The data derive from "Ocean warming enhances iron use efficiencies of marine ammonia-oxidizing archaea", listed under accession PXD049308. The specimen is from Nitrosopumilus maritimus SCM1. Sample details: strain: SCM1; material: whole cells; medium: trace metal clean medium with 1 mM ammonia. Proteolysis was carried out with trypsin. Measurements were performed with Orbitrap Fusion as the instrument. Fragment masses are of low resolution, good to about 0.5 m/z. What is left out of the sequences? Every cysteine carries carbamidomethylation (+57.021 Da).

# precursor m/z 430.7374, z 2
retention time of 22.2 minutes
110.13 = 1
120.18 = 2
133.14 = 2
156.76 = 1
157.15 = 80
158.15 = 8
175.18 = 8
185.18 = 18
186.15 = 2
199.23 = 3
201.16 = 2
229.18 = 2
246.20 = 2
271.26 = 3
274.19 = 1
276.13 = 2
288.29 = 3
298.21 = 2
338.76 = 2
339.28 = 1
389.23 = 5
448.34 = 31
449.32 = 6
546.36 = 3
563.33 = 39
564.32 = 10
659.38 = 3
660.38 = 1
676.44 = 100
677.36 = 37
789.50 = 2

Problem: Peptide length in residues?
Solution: 7 residues in total.

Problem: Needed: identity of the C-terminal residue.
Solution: Arginine [R].

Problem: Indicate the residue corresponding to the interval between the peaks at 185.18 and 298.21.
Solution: The spacing comes out at 113.03. That corresponds to leucine or isoleucine (L/I), residue mass 113.08.

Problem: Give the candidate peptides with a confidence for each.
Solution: AILDCLR - very high, 99%

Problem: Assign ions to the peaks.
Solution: 676.44 -> y5; 157.15 -> a2; 563.33 -> y4; 677.36 -> y5 isotope; 448.34 -> y3; 185.18 -> b2; 564.32 -> y4 isotope; 175.18 -> y1; 449.32 -> y3 isotope; 659.38 -> y5-NH3; 288.29 -> y2; 271.26 -> y2-NH3; 546.36 -> y4-NH3; 298.21 -> b3; 789.50 -> y6; 338.76 -> y5 2+; 660.38 -> y5-NH3 isotope

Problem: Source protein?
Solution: Small ribosomal subunit protein uS5 (Nmar_0399, A9A596), residues 226 to 232.

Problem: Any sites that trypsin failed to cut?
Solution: Zero.

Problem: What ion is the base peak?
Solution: m/z 676.44 = y5; the last 5 residues (LDCLR), charge 1+.